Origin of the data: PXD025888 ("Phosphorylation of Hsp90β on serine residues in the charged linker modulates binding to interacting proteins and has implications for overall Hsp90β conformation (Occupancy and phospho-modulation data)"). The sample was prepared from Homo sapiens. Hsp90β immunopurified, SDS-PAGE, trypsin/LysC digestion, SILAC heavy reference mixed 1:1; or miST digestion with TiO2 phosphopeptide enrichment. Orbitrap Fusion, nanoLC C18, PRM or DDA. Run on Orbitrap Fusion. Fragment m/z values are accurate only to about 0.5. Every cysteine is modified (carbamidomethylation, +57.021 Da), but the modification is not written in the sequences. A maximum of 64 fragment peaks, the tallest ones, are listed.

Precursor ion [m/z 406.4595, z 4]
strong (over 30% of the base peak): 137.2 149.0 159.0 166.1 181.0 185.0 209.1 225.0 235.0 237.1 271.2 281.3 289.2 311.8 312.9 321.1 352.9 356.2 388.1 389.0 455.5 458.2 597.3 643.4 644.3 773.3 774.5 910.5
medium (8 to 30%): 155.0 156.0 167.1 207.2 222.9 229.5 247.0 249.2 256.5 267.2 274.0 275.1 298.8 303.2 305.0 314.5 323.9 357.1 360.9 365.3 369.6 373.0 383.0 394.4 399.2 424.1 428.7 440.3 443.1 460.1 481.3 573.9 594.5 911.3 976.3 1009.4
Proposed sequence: QNPHHVHEWHK[Label:13C(6)15N(2)]R[Label:13C(6)15N(4)] [99%]
PTMs: a heavy SILAC label on K11 and a heavy SILAC label on R12
Precursor error: -0.3 ppm
Explained intensity: 30%
Backbone bonds with an ion: 8 of 11
Precursor neutral mass: 1621.809 Da
Stretches of unproven order: Q1-H4
Fragment annotation:
159.0 → immonium W
185.0 → y1
225.0 → b2-H2O
229.5 → y3^2
303.2 → y2-H2O
321.1 → y2
440.3 → y3-H2O
458.2 → y3
481.3 → b8-H2O^2
573.9 → y8^2
644.3 → y4
773.3 → y5
910.5 → y6
911.3 → y6 iso1
1009.4 → y7